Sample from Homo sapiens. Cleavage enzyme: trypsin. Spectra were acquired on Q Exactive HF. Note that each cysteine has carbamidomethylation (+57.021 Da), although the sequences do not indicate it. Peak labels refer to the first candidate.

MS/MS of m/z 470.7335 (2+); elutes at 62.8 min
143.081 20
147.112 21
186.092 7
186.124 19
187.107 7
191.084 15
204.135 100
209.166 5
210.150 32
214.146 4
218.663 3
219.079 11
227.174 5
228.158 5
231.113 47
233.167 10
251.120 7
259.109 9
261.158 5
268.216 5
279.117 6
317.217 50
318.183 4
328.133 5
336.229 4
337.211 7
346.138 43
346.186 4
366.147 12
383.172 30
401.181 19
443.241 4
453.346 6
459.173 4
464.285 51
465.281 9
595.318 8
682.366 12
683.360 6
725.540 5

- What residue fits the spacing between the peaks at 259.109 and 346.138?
  Delta = 87.029; match: serine (S) (residue mass 87.032).

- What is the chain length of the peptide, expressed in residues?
  Residues: 8.

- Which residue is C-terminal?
  It is lysine (K).

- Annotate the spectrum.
  147.11 = y1 | 186.12 = y2-H2O | 187.11 = y2-NH3 | 191.08 = int SM-CO | 204.14 = y2 | 219.08 = int SM | 231.11 = a2 | 251.12 = int MF-CO | 259.11 = b2 | 261.16 = int FL | 279.12 = int MF | 317.22 = y3 | 328.13 = b3-H2O | 346.14 = b3 | 366.15 = int FSM | 459.17 = b4-H2O | 464.29 = y4 | 595.32 = y5 | 682.37 = y6

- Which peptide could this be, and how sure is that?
  1) (pyro)-QFSMFLGK (confidence 99%)